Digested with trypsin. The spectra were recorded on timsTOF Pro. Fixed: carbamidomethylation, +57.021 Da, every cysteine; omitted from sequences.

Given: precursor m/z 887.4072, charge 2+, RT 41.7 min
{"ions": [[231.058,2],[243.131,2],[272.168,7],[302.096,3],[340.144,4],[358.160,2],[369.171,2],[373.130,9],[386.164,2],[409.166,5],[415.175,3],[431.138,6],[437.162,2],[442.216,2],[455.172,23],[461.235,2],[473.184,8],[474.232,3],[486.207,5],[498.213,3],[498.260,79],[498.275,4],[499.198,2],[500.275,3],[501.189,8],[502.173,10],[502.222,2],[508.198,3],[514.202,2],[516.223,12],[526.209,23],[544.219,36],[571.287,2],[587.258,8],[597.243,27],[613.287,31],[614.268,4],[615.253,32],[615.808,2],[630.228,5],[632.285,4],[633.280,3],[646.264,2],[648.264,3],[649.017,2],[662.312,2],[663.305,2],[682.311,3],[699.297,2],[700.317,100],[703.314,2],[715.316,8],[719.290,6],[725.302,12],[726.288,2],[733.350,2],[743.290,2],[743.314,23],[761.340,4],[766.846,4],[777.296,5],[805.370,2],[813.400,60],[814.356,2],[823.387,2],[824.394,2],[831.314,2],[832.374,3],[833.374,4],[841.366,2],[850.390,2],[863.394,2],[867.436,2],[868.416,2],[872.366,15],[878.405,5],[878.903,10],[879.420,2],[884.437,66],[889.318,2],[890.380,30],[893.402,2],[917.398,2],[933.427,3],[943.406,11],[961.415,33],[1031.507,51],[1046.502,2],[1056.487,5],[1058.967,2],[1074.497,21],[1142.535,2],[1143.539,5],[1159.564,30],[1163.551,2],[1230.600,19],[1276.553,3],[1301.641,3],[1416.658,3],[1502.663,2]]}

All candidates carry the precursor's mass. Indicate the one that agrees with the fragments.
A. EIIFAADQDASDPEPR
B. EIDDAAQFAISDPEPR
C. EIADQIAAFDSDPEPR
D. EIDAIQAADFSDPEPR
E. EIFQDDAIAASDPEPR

Pick B, EIDDAAQFAISDPEPR. The number of matched b and y ions is 8 for A, 23 for B, 8 for C, 10 for D and 10 for E.

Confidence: 99%
Annotation:
231.058 → internal DD
243.131 → b(2)+
272.168 → y(2)+
302.096 → internal DDA
340.144 → b(3)-H2O+
358.160 → b(3)+
373.130 → internal DDAA
386.164 → internal DAAQ
415.175 → internal IDDA
455.172 → b(4)-H2O+
473.184 → b(4)+
498.260 → y(4)+
516.223 → a(5)+
526.209 → b(5)-H2O+
544.219 → b(5)+
571.287 → y(10)-H2O++
587.258 → a(6)+
597.243 → b(6)-H2O+
613.287 → y(5)+
615.253 → b(6)+
615.808 → y(11)++
682.311 → y(6)-H2O+
700.317 → y(6)+
715.316 → a(7)+
725.302 → b(7)-H2O+
726.288 → b(7)-NH3+
743.314 → b(7)+
813.400 → y(7)+
872.366 → b(8)-H2O+
878.405 → p-H2O++
878.903 → p-NH3++
884.437 → y(8)+
890.380 → b(8)+
933.427 → a(9)+
943.406 → b(9)-H2O+
961.415 → b(9)+
1031.507 → y(9)+
1046.502 → a(10)+
1056.487 → b(10)-H2O+
1074.497 → b(10)+
1142.535 → y(10)-NH3+
1159.564 → y(10)+
1230.600 → y(11)+
1276.553 → b(12)+
1301.641 → y(12)+
1416.658 → y(13)+
1502.663 → b(14)+